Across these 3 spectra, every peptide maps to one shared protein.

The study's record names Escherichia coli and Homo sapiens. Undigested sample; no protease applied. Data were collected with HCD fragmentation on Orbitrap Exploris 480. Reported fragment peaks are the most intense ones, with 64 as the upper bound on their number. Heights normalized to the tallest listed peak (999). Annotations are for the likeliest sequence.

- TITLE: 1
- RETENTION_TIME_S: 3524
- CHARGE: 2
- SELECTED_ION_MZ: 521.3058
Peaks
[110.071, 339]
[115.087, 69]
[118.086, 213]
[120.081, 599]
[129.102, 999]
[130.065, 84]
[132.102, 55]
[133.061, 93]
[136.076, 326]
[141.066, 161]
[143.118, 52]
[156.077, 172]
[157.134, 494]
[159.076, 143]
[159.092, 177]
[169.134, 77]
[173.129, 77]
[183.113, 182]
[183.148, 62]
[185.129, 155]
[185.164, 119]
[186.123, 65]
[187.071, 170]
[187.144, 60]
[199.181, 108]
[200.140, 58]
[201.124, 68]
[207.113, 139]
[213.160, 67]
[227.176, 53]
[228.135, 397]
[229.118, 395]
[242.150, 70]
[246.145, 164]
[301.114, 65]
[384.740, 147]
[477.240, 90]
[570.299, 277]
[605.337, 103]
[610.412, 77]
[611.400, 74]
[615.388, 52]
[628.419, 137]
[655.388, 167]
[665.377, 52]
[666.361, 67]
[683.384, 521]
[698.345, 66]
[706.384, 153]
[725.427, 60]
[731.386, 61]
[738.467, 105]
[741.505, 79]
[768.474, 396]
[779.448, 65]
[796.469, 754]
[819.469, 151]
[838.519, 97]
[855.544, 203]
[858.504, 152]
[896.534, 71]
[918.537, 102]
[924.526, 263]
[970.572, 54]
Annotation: 118.086 [y1], 246.145 [y2], 628.419 [y5], 741.505 [y6], 855.544 [y7], 970.572 [y8], 187.071 [b2], 301.114 [b3], 570.299 [b5], 683.384 [b6], 796.469 [b7], 924.526 [b8], 228.135 [y2-H2O], 229.118 [y2-NH3], 838.519 [y7-NH3], 665.377 [b6-H2O], 666.361 [b6-NH3], 779.448 [b7-NH3], 159.076 [a2], 655.388 [a6], 768.474 [a7], 896.534 [a8]
Ranking: {"ADNLRLIQV": "very high"}

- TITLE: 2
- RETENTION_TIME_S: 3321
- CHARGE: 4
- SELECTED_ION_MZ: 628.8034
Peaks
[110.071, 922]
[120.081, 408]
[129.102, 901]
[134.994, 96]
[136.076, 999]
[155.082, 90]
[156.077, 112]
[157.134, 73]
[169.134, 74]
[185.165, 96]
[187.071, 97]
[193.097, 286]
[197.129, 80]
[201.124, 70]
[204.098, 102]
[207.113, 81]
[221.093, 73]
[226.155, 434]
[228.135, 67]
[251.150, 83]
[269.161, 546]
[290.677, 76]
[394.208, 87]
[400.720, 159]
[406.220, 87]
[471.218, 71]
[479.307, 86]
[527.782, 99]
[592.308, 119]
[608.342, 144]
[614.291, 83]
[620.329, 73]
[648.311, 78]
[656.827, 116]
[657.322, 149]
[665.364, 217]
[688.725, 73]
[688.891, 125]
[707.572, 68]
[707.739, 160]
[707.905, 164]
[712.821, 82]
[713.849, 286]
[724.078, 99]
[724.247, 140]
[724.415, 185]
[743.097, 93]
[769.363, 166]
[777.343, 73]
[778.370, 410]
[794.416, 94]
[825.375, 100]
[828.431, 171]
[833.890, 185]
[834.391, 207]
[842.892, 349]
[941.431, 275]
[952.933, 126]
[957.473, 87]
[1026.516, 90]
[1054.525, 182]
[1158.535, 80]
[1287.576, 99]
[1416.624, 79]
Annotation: 269.161 [y2], 406.220 [y3], 136.076 [y3+++], 794.416 [y6], 527.782 [y8++], 592.308 [y9++], 656.827 [y10++], 713.849 [y11++], 778.370 [y12++], 842.892 [y13++], 952.933 [y15++], 226.155 [b2], 608.342 [b6], 665.364 [b7], 828.431 [b8], 957.473 [b9], 251.150 [y2-H2O], 648.311 [y10-NH3++], 769.363 [y12-H2O++], 833.890 [y13-H2O++], 155.082 [internal GP], 169.134 [internal PV-CO], 187.071 [internal EG], 193.097 [internal GY-CO], 197.129 [internal PV], 221.093 [internal GY], 110.071 [immonium H], 120.081 [immonium F], 834.391 [y13-H2O++ M+1]
Ranking: {"PKGPVEGYEENEEFLRTMHHL": "very high"}

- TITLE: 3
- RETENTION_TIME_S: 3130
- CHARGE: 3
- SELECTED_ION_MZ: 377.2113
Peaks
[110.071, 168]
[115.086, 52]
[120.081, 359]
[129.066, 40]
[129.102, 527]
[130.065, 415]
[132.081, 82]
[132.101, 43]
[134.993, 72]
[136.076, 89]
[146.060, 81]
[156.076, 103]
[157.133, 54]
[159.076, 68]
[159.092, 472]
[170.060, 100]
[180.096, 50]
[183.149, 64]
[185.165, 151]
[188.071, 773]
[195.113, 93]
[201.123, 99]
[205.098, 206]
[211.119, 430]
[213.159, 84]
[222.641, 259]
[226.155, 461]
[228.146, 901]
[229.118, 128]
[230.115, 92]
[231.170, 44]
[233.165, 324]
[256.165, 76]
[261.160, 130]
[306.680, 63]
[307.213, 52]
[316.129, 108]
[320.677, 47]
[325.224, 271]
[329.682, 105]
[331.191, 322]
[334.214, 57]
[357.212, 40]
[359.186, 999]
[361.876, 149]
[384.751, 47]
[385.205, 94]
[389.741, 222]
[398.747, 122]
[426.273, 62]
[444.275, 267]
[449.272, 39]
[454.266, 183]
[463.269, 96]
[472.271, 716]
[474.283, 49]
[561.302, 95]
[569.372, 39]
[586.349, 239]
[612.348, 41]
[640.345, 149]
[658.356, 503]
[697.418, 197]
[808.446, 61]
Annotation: 205.098 [y1], 561.302 [y4], 658.356 [y5], 329.682 [y5++], 228.146 [b2], 359.186 [b3], 180.096 [b3++], 472.271 [b4], 697.418 [b6], 398.747 [b7++], 463.269 [b8++], 316.129 [y2-H2O], 640.345 [y5-H2O], 320.677 [y5-H2O++], 211.119 [b2-NH3], 389.741 [b7-H2O++], 331.191 [a3], 444.275 [a4], 201.123 [internal VE-CO], 226.155 [internal PK], 229.118 [internal VE], 325.224 [internal PKV], 357.212 [internal KVE], 454.266 [internal PKVE], 159.092 [immonium W]
Ranking: {"ARMIPKVEW": "very high"}

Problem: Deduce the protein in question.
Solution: Multifunctional methyltransferase subunit TRM112-like protein (TRMT112, Q9UI30, Homo sapiens).

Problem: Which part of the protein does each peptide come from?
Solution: ARMIPKVEW (43-51), ADNLRLIQV (58-66), PKGPVEGYEENEEFLRTMHHL (67-87).

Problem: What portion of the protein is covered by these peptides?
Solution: That is 39 of 125 residues, so 31%.